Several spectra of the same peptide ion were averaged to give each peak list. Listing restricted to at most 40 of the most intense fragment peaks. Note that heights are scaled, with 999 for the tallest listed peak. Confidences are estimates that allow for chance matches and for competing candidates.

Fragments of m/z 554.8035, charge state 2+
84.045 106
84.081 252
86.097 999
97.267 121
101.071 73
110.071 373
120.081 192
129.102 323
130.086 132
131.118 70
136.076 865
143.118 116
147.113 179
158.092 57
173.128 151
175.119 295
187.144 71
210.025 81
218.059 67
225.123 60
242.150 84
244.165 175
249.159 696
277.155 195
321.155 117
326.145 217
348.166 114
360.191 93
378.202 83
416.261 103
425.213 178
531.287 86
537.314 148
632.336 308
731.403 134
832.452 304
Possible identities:
#1 LYTVTDQIR	near certain
Mods: none | Elemental formula: C49H81N13O16 | Theoretical neutral mass: 1107.5924 Da | Bonds covered: 6 of 8 | From protein: Uncharacterized HTH-type transcriptional regulator YbcM (ybcM, P77634) | Protein positions: 94-102
Peak annotations: 86.097 = imm. L/I, 136.076 = imm. Y, 249.159 = a(2), 632.336 = y(5), 832.452 = y(7), 175.119 = y(1), 277.155 = b(2), 731.403 = y(6), 84.045 = imm. Q-NH3, 416.261 = y(3), 360.191 = b(3)-H2O, 531.287 = y(4), 242.150 = internal QI, 378.202 = b(3), 101.071 = imm. Q, 158.092 = y(1)-NH3

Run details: Organism(s): Escherichia coli. For these spectra the fragmentation method was HCD.